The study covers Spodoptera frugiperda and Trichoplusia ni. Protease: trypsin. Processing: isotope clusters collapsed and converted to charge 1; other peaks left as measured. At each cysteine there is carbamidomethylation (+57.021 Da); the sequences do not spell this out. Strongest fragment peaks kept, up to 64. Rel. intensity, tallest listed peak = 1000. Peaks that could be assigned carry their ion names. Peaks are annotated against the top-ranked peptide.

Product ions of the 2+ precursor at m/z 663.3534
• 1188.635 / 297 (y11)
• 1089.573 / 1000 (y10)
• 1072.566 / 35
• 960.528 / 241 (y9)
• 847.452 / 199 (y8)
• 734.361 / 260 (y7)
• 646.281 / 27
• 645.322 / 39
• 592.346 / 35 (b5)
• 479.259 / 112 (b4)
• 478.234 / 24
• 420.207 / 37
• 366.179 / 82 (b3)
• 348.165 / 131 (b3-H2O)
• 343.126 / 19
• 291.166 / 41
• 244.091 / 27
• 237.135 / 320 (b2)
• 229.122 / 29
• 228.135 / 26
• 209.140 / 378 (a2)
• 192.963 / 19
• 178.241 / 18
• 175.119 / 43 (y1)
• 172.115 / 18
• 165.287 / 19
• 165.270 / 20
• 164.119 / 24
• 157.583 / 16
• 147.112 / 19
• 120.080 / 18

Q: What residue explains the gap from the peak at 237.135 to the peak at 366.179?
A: Peak-to-peak difference 129.044; matches glutamate (E), residue mass 129.043.

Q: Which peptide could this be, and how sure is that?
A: HVELLAGQMTAR
Assignment confidence: 99%
Close rivals: none

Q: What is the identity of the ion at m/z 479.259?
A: m/z 479.259 = b4; the first 4 residues (HVEL), charge 1+.